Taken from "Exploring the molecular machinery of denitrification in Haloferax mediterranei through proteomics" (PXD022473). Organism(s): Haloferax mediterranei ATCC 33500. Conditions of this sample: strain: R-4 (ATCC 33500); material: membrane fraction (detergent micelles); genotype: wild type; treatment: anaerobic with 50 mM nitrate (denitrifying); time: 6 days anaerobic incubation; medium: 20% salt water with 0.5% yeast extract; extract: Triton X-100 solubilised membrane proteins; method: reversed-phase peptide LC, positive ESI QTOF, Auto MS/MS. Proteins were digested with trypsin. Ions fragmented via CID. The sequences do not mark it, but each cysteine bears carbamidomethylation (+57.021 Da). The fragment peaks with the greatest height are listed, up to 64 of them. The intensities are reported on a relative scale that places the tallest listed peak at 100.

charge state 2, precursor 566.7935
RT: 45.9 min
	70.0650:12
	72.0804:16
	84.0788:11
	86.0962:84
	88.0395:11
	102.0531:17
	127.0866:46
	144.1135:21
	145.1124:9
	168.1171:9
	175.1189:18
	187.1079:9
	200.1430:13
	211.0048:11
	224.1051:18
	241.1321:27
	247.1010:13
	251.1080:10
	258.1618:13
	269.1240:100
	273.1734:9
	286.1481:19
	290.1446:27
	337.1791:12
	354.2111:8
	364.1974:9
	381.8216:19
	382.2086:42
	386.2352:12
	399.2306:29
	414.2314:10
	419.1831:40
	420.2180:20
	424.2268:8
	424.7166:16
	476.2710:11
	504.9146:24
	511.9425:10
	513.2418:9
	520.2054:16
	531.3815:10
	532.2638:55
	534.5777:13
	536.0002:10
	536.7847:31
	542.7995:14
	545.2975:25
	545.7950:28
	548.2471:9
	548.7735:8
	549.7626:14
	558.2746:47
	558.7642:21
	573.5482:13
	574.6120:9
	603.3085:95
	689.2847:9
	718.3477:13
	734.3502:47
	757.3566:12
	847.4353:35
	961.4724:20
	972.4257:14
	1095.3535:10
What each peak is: {"y1 +R": 175.1189, "y2 +D": 290.1446, "y3 +E": 419.1831, "y4 +I": 532.2638, "y5 +A": 603.3085, "y6 +M": 734.3502, "y7 +L": 847.4353, "y7^2": 424.2268, "y8 +N": 961.4724, "b2 +K[Carbamyl]N": 286.1481, "b3 +L": 399.2306, "b2-NH3": 269.1240, "b3-NH3": 382.2086, "b4-NH3": 513.2418, "a1": 144.1135, "precursor-NH3^2": 558.2746, "L/I immonium": 86.0962, "D immonium": 88.0395, "E immonium": 102.0531}
Top hit: K[Carbamyl]NLMAIEDR [0.90]
Modifications: carbamylation on K1
Calculated mass: 1131.5706 Da
Mass error: +1.6 ppm
Share of listed intensity explained: 52%
From protein: A-type ATP synthase subunit D (atpD, I3R1D4)
Residues: 10-18
Organism: Haloferax mediterranei
Observed mass: 1131.572 Da
Order taken from the database: none